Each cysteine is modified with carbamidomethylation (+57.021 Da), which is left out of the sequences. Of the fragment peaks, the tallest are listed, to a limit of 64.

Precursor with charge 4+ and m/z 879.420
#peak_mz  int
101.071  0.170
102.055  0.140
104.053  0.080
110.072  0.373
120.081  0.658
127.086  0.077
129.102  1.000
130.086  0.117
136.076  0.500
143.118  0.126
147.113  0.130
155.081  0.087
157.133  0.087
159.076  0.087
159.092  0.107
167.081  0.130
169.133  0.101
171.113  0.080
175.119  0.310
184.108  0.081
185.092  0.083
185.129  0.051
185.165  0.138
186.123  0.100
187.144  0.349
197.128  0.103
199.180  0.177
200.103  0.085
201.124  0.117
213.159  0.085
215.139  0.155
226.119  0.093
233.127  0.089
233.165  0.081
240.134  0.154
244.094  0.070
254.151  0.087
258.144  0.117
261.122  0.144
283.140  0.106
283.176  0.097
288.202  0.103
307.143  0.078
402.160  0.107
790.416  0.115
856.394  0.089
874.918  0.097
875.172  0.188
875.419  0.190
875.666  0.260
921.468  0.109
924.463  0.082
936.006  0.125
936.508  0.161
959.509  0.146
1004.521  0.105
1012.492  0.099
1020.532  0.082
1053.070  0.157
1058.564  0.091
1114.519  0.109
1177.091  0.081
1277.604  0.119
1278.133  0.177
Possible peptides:
#1 QMEKDETVSDCSPHIANIGRLVEDMENKIR (prob. 0.60)
Observed mass: 3513.651 Da
Annotated peaks: 101.071 [a1], 102.055 [imm E], 104.053 [imm M], 110.072 [imm H], 175.119 [y1], 288.202 [y2], 790.416 [y6], 874.918 [precursor-H2O(4+)], 875.172 [precursor-NH3(4+)], 875.419 [precursor-NH3(4+) isotope], 875.666 [precursor-NH3(4+) 2nd isotope], 936.006 [y16(2+)], 936.508 [y16(2+) isotope], 1004.521 [y17(2+)], 1053.070 [y18(2+)], 1277.604 [y22(2+)]

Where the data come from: Material from Homo sapiens was analysed. Recorded for this sample: material: peripheral blood mononuclear cells; treatment: untreated control; extract: cytoplasmic proteins; method: LC-MS/MS, Q Exactive. Protease used: trypsin. Ion dissociation was performed by HCD.